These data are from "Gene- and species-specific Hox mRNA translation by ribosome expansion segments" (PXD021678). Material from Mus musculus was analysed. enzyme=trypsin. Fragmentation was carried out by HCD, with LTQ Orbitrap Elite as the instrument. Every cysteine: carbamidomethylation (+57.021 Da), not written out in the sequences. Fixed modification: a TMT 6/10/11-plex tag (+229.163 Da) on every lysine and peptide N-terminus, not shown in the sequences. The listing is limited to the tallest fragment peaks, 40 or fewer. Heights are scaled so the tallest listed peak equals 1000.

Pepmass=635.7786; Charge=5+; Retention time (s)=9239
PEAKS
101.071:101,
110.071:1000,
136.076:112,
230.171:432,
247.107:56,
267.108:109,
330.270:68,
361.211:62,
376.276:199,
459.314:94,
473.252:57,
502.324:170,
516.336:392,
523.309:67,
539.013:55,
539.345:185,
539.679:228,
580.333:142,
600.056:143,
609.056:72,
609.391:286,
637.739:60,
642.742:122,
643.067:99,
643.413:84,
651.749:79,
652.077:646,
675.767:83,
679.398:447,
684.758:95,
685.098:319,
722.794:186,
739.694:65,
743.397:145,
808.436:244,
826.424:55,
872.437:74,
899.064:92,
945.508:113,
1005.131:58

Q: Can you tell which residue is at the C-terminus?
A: K, lysine.

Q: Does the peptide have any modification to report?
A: Yes, this peptide carries oxidation on M19.

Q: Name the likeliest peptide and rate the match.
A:
1. MITAKPGKTPIQVLHEYGM(ox)K, probability 99%

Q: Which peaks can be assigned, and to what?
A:
376.276	y1
523.309	y2
580.333	y3
743.397	y4
872.437	y5
361.211	b1
502.324	b5^2+
539.345	b9^3+
609.391	b11^3+
652.077	b12^3+
685.098	b13^3+
722.794	b14^3+
459.314	y2-CH4SO
516.336	y3-CH4SO
679.398	y4-CH4SO
808.436	y5-CH4SO
267.108	internal HE
101.071	Q immonium
110.071	H immonium
136.076	Y immonium
230.171	tag ion
539.679	b9^3+ isotope

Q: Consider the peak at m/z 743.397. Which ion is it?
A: It is y4 at m/z 743.397: the last 4 residues (YGMK), charge 1+.